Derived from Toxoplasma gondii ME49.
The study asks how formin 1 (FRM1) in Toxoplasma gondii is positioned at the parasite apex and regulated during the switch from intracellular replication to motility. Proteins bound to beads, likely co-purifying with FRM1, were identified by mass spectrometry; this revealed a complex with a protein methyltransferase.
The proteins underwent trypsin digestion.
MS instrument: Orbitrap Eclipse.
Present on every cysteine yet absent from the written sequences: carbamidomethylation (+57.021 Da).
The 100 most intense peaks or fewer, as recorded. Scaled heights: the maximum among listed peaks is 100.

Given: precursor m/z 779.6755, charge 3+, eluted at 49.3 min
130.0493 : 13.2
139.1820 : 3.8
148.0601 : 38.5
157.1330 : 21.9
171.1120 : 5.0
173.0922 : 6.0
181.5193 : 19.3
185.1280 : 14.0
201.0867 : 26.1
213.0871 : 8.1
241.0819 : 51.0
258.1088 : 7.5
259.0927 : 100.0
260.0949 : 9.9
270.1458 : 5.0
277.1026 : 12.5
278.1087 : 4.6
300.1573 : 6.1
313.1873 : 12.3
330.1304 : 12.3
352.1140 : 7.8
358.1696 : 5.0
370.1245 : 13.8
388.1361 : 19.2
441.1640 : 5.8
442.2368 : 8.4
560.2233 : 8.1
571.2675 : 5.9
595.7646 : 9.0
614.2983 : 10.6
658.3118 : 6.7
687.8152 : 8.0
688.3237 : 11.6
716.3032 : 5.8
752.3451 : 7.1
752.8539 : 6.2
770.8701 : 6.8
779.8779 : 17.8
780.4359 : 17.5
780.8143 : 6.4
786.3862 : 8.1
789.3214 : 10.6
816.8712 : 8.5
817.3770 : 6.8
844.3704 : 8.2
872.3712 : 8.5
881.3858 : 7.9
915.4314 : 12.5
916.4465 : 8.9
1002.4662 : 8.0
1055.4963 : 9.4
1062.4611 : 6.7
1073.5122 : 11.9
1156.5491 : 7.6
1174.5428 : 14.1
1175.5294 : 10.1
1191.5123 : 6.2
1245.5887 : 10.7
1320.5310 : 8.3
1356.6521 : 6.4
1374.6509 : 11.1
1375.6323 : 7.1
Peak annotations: 259.0927 y2-H2O, 148.0601 y1, 201.0867 internal AE, 157.1330 a2, 388.1361 y3-H2O, 1174.5428 b11, 185.1280 b2, 130.0493 y1-H2O, 915.4314 b8, 277.1026 y2, 313.1873 b3, 330.1304 internal AEE, 1073.5122 b10, 1374.6509 b13, 1245.5887 b12, 614.2983 b12-H2O++, 260.0949 y2-H2O isotope, 1055.4963 b10-H2O, 872.3712 b16-H2O++, 816.8712 b15++, 442.2368 b4, 786.3862 b7, 687.8152 b13++, 1002.4662 b9, 881.3858 b16++, 1156.5491 b11-H2O, 258.1088 internal QE, 752.3451 b14++, 817.3770 b15++ isotope, 658.3118 b6, 1356.6521 b13-H2O, 300.1573 internal EVA, 173.0922 internal AT, 571.2675 b5, 171.1120 internal VA, 278.1087 y2 isotope
Best hit: AIQEESKESATAEEEEVAEEE (99%)
Elemental formula: C94H149N23O46; Calculated mass: 2336.0027 Da; Mass error: +0.8 ppm; Explained intensity: 64%; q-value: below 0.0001; From protein: Dense granule protein 5 (GRA5, Q07828); Protein's organism: Toxoplasma gondii; Residues whose order the peaks leave open: A1-I2, V17-E19